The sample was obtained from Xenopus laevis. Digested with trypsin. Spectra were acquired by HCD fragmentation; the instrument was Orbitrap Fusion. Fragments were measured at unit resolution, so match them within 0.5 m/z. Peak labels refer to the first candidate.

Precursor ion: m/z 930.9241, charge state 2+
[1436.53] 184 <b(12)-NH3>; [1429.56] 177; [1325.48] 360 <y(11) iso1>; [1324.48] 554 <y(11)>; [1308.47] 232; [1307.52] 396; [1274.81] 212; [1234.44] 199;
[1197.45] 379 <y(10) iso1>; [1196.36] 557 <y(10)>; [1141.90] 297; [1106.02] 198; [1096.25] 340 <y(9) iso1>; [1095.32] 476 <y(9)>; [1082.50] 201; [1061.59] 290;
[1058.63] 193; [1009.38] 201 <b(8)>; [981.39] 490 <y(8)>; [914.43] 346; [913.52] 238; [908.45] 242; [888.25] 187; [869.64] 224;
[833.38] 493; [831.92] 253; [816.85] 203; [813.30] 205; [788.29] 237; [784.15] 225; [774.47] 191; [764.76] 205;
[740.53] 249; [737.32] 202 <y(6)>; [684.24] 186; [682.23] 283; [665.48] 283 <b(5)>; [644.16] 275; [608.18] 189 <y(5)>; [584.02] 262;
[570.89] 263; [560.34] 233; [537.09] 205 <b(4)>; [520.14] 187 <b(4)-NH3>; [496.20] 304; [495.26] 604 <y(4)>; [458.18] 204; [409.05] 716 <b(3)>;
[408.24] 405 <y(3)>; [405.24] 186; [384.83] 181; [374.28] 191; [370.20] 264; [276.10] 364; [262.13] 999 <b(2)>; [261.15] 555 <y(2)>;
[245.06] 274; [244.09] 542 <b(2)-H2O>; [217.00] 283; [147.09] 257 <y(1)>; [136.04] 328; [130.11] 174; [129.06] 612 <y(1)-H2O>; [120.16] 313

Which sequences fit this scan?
{"FNFQQTNEDELSFNK": "99%"}

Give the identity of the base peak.
m/z 262.13 is labelled b(2), which refers to the first 2 residues (FN), charge 1+.

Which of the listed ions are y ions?
y1, y2, y3, y4, y5, y6, y8, y9, y10 and y11.

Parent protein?
Rho guanine nucleotide exchange factor 7 S homeolog isoform X1 (arhgef7.S, A0A8J1MBI3), residues 171 to 185; it is shared, with other genes numbering 2.